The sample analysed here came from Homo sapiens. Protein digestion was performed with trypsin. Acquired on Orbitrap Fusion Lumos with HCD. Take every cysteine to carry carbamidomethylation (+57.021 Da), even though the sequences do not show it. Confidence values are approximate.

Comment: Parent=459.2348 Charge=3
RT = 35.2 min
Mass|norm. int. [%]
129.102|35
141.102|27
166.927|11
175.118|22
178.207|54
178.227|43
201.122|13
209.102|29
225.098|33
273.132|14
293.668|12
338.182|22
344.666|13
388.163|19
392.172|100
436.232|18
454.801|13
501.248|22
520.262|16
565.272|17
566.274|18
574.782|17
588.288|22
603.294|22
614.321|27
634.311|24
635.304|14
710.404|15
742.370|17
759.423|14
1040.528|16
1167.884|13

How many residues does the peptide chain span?
Residue count: 10.

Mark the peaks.
y1	175.118
b2	201.122
b3	338.182
int(SHY)	388.163
y3	392.172
b4	501.248
y8++	588.288
b5	614.321
y4	634.311

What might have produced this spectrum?
- LSHYLQK[+114.0429]GCR - 0.99